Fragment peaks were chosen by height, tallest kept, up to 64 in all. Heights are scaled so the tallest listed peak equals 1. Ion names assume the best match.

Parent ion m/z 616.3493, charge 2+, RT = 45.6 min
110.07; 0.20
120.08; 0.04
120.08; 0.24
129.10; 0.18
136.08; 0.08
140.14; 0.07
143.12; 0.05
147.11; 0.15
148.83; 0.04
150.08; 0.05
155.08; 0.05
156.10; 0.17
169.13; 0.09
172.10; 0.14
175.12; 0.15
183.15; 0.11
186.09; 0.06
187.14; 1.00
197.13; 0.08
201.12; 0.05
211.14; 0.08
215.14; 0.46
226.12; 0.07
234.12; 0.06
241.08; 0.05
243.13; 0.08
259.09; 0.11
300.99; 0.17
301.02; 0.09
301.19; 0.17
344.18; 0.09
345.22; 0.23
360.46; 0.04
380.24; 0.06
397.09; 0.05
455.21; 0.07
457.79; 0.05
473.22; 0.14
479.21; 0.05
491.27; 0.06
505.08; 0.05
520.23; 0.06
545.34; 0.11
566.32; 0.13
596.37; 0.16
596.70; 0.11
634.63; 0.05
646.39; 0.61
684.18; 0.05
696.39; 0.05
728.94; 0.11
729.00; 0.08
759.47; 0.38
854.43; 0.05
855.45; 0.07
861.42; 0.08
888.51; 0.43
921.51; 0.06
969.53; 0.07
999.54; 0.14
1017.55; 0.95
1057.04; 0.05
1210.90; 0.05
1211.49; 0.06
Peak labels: 175.12 y1 | 345.22 y3 | 545.34 y4 | 646.39 y5 | 759.47 y6 | 380.24 y6 2+ | 888.51 y7 | 1017.55 y8 | 215.14 b2 | 344.18 b3 | 473.22 b4 | 999.54 y8-H2O | 197.13 b2-H2O | 455.21 b4-H2O | 187.14 a2 | 241.08 internal EE-H2O | 243.13 internal LE | 259.09 internal EE
Best candidate: TLEEITK[Lactyl]GLR, probability 0.90
PTMs: lactylation on K7; Elemental formula: C53H94N14O19; Intensity explained: 56%; Cleavages seen: 7 of 9; Source protein: Antichymotrypsin-2 isoform X1 (LOC113206353, A0A6J1SAF8); Measured neutral mass: 1230.684 Da

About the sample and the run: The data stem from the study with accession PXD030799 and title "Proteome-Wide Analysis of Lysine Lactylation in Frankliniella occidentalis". The specimen is from Frankliniella sp. BIOUG14947-G11. The sample: material: whole insect; extract: anti-lactyllysine immunoaffinity enrichment. Peptides were generated by digestion with trypsin. Data were collected with HCD fragmentation on Q Exactive HF.